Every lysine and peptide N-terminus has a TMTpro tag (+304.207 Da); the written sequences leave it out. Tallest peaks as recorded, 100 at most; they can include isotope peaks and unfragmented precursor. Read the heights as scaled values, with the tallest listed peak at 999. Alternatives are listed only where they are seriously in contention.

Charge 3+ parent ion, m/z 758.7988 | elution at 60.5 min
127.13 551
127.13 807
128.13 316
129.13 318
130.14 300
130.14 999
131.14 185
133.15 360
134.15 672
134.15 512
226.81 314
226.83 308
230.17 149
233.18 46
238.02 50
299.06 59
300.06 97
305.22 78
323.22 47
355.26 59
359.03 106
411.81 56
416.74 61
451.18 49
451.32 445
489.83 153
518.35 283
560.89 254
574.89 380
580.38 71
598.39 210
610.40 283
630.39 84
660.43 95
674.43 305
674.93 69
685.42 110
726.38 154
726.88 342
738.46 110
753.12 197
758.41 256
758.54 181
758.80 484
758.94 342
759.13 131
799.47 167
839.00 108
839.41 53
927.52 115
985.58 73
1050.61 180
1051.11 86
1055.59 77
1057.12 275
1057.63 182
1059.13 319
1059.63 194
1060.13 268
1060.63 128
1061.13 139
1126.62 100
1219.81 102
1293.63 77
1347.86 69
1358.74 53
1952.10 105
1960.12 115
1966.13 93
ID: KLQGIAQQNSFK
Probability correct: 0.99
Next best: none in contention
PTMs: only the fixed ones | Formula: C84[13C]21H175N21[15N]6O27 | Theoretical neutral mass: 2273.3677 Da | Error: +3.0 ppm | Backbone bonds with an ion: 9 of 11 | Observed mass: 2273.375 Da | Order not fixed by the main ion series: K1-Q3
Annotated peaks: 451.32: y1; 598.39: y2; 685.42: y3; 799.47: y4; 927.52: y5; 1055.59: y6; 1126.62: y7; 489.83: b3++; 518.35: b4++; 574.89: b5++; 1219.81: b6; 610.40: b6++; 1347.86: b7; 674.43: b7++; 738.46: b8++; 839.00: b10++; 753.12: precursor-NH3+++; 758.80: precursor+++; 305.22: intact tag; 127.13: reporter; 127.13: reporter; 128.13: reporter; 129.13: reporter; 130.14: reporter; 130.14: reporter; 131.14: reporter; 133.15: reporter; 134.15: reporter; 134.15: reporter; 674.93: b7++ 13C; 759.13: precursor+++ 13C

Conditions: The digest was prepared with trypsin. The instrument used was Orbitrap Fusion Lumos.